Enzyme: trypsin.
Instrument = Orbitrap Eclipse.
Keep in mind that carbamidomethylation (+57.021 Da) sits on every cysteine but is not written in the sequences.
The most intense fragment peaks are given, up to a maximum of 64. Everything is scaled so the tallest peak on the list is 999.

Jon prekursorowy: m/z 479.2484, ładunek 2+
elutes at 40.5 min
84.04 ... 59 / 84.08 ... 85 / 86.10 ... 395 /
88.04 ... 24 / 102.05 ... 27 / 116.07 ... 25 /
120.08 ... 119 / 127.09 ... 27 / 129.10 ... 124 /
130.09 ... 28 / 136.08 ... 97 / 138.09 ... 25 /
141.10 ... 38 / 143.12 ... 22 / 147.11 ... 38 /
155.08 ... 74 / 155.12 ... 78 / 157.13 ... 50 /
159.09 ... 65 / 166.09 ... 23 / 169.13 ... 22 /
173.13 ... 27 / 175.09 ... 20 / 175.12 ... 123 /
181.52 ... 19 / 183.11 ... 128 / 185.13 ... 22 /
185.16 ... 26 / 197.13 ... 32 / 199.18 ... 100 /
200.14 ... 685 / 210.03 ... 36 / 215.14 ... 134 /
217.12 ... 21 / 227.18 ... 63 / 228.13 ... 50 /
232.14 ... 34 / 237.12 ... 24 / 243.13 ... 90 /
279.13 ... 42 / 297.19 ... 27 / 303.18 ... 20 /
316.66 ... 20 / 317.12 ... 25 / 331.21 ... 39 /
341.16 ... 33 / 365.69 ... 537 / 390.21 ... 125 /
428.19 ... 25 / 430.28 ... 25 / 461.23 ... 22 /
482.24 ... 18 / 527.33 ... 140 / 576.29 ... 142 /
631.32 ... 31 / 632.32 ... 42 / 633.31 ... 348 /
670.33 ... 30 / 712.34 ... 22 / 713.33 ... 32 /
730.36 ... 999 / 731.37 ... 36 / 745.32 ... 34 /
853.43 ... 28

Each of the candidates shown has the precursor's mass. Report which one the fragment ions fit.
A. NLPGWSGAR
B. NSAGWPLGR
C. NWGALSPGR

Best fit: A

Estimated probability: 0.99
Interpreted peaks:
* 86.10 = imm L/I
* 127.09 = int. PG-CO
* 155.08 = int. PG
* 159.09 = imm W
* 175.12 = y1
* 200.14 = a2
* 228.13 = b2
* 297.19 = a3
* 303.18 = y3
* 341.16 = int. PGW
* 365.69 = y7++
* 390.21 = y4
* 428.19 = int. PGWS
* 576.29 = y5
* 633.31 = y6
* 712.34 = b7
* 713.33 = y7-NH3
* 730.36 = y7